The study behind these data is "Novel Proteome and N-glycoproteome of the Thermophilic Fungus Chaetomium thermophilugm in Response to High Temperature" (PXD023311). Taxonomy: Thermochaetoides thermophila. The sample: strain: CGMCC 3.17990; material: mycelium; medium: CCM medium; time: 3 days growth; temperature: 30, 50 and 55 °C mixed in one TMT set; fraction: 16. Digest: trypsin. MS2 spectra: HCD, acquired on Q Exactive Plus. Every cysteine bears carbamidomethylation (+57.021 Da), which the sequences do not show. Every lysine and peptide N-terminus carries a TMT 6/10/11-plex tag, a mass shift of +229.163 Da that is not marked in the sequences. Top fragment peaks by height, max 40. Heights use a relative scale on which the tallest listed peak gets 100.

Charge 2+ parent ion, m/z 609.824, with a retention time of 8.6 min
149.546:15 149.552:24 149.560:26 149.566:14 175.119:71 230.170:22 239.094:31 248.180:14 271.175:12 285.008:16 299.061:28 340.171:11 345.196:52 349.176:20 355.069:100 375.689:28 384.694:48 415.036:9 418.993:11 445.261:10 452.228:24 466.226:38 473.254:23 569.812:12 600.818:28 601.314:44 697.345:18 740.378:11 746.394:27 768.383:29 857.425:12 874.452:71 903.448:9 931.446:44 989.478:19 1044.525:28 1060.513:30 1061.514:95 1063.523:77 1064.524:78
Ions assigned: 874.45 (y7); 175.12 (y1); 345.20 (b1); 384.69 (b5++); 601.31 (parent-NH3++); 931.45 (b6); 466.23 (b6++); 768.38 (b5); 600.82 (parent-H2O++); 1044.53 (b7); 375.69 (b5-H2O++); 746.39 (y6); 473.25 (b2); 230.17 (whole tag); 349.18 (b4++); 697.35 (b4); 271.18 (y2-NH3); 857.43 (y7-NH3); 340.17 (b4-H2O++); 445.26 (a2); 903.45 (a6)
Ranking:
1. DQHSAYLR, high
Modifications: only the fixed ones | Calculated mass: 1217.6356 Da | Bonds covered: 6 of 7 | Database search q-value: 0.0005 | Protein: Putative GTP binding protein (CTHT_0001700, G0RZ49) | Location: 121-128 | Species: Chaetomium thermophilum | Order taken from the database: H3-S4